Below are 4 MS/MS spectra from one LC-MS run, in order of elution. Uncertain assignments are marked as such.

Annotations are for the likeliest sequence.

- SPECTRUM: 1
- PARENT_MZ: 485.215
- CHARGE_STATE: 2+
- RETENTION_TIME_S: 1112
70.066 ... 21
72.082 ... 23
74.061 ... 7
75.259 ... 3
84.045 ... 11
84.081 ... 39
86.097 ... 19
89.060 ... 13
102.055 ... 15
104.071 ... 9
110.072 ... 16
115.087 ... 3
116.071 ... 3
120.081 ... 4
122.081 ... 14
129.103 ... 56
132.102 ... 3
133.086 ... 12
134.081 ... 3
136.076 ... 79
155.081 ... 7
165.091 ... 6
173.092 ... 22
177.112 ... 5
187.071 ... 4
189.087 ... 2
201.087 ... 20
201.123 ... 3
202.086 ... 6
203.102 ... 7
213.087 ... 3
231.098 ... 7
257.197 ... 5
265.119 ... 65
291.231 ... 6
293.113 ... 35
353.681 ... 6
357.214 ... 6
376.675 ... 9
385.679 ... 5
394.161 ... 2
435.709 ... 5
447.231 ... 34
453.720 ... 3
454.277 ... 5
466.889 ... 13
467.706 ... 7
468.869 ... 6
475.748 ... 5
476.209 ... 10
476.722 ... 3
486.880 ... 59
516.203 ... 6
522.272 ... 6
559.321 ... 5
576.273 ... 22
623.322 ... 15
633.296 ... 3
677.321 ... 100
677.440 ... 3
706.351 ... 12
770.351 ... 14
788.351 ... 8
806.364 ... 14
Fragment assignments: 447.23 = y5, 576.27 = y6 +E, 677.32 = y7 +T, 806.36 = y8 +E, 293.11 = b2 +YE, 394.16 = b3 +T, 788.35 = y8-18, 265.12 = a2, 476.21 = prec-18^2+, 74.06 = imm. T, 84.05 = imm. E-18, 102.06 = imm. E, 136.08 = imm. Y
Sequence: YETEGSRGA (85%)
Molecular formula: C39H60N12O17

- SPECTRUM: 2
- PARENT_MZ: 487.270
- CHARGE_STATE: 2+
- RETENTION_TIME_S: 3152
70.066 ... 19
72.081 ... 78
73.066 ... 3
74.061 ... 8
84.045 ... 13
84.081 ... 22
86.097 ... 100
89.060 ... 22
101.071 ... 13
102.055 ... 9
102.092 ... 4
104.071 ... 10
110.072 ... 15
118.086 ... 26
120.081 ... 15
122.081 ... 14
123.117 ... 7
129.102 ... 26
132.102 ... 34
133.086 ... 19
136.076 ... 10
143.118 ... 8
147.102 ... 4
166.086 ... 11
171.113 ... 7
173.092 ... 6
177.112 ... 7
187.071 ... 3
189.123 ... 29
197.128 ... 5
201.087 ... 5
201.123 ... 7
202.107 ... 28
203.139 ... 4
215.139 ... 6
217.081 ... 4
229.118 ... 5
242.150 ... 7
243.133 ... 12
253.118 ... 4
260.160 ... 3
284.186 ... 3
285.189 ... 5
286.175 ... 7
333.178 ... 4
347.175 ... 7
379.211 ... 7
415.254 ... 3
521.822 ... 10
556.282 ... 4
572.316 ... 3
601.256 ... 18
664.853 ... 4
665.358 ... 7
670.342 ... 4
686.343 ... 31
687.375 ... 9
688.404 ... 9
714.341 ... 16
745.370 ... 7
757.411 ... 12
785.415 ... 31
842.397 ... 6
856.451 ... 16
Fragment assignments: 118.09 = y1 +V, 189.12 = y2 +A, 217.08 = b2 +SE, 686.34 = b6, 785.42 = b7 +V, 856.45 = b8 +A, 171.11 = y2-18, 242.15 = internal-AVA, 72.08 = imm. V, 84.05 = imm. E-18, 86.10 = imm. L/I, 102.06 = imm. E
Sequence: SERELAVAV (60%)

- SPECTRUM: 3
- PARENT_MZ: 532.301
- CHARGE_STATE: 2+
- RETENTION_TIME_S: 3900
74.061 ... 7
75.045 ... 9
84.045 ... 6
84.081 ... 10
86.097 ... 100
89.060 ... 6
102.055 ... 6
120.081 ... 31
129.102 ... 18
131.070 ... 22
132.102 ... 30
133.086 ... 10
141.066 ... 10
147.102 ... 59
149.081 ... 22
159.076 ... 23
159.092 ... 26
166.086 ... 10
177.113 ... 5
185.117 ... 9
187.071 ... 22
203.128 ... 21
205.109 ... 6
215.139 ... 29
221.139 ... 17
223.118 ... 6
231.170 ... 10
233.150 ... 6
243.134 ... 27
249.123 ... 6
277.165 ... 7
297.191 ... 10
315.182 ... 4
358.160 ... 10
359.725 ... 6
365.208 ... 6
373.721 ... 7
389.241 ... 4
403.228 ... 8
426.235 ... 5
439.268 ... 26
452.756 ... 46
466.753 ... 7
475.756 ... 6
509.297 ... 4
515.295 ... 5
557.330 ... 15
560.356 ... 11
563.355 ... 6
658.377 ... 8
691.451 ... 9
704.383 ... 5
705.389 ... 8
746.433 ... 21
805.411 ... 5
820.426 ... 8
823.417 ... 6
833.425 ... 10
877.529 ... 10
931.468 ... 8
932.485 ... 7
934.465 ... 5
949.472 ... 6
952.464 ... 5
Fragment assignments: nothing assigned
Sequence: unassigned

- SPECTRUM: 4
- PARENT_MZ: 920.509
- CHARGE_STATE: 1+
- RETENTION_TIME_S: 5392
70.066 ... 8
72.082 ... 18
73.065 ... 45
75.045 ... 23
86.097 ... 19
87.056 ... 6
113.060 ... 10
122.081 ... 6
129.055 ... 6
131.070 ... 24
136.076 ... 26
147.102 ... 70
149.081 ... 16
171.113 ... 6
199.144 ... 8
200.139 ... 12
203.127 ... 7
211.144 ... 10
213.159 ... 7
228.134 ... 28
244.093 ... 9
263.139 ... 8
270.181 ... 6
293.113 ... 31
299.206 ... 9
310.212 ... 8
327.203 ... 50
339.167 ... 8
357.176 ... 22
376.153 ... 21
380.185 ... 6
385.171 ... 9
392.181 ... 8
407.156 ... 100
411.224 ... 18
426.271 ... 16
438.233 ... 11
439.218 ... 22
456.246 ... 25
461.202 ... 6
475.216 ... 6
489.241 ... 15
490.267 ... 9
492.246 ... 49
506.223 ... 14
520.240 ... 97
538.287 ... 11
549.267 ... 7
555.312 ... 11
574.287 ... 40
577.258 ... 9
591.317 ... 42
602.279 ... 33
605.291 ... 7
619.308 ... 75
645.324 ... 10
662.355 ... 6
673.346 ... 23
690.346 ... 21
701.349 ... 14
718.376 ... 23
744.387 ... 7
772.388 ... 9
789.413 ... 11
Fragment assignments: 293.11 = b2 +YE, 407.16 = b3 +N, 520.24 = b4 +L, 619.31 = b5 +V, 718.38 = b6 +V, 789.41 = b7 +A, 602.28 = b5-17, 701.35 = b6-17, 772.39 = b7-17, 492.25 = a4, 591.32 = a5, 270.18 = internal-VVA, 327.20 = internal-NLV, 339.17 = internal-ENL-18, 357.18 = internal-ENL, 426.27 = internal-NLVV, 456.25 = internal-ENLV, 72.08 = imm. V, 86.10 = imm. L/I, 87.06 = imm. N, 136.08 = imm. Y
Sequence: YENLVVAL (85%)
Molecular formula: C43H69N9O13

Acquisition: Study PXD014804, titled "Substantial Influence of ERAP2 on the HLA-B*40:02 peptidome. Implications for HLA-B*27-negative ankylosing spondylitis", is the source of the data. organism=Homo sapiens. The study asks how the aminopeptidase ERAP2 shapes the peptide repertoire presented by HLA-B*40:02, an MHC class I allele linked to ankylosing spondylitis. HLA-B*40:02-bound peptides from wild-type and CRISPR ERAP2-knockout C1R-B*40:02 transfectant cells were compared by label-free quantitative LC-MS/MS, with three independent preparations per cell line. Conditions of this sample: strain: HMy2.C1R transfected with HLA-B*40:02; material: B lymphoblastoid cells; extract: HLA class I-bound peptides (W6/32 immunoaffinity, acid elution). No digest: the peptides were measured without adding a protease. Acquired on Q Exactive with HCD.